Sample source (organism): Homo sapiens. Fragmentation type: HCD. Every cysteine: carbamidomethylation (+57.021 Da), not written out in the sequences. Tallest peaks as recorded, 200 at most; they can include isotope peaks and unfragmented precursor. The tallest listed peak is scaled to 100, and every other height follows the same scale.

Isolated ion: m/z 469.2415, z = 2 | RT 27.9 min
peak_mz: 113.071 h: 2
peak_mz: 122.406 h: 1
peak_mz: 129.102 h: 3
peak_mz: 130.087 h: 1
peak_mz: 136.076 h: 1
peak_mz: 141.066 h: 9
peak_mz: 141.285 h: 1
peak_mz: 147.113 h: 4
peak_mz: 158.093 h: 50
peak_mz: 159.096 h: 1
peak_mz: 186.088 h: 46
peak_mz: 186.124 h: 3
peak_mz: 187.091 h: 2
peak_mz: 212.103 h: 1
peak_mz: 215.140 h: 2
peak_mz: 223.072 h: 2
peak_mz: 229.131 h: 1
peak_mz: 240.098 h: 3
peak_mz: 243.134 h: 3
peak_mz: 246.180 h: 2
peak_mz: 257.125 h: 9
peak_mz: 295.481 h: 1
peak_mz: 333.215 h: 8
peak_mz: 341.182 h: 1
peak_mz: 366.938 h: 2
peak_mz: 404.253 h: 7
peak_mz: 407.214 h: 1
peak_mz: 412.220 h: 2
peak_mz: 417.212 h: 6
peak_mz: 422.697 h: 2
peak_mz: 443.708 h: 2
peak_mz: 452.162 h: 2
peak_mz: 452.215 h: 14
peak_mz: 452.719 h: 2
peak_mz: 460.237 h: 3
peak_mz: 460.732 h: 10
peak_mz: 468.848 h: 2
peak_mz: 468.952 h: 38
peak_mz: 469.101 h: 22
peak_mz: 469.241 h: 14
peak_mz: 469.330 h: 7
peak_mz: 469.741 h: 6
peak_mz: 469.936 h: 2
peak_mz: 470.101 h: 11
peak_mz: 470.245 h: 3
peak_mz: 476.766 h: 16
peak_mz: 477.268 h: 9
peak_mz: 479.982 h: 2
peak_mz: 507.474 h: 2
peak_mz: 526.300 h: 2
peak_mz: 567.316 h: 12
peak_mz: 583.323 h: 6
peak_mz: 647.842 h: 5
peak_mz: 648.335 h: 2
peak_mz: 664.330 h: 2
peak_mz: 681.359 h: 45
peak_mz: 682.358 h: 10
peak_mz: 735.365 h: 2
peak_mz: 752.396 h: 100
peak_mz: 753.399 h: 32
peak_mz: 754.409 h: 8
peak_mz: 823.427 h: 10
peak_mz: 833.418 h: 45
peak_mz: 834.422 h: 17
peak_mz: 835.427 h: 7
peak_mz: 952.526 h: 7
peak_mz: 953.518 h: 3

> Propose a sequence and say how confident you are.
NAANYASVK
Confidence: 0.99

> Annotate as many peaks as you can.
147.113 (y1) | 246.180 (y2) | 333.215 (y3) | 404.253 (y4) | 567.316 (y5) | 681.359 (y6) | 341.182 (y6++) | 752.396 (y7) | 823.427 (y8) | 412.220 (y8++) | 186.088 (b2) | 257.125 (b3) | 129.102 (y1-H2O) | 130.087 (y1-NH3) | 664.330 (y6-NH3) | 735.365 (y7-NH3) | 240.098 (b3-NH3) | 158.093 (a2) | 229.131 (a3) | 460.237 (parent-H2O++) | 460.732 (parent-NH3++) | 469.241 (parent++) | 136.076 (imm. Y) | 159.096 (a2 isotope) | 187.091 (b2 isotope) | 469.741 (parent++ isotope) | 470.245 (parent++ 2nd isotope) | 682.358 (y6 isotope) | 753.399 (y7 isotope) | 754.409 (y7 2nd isotope)

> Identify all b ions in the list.
b2 and b3.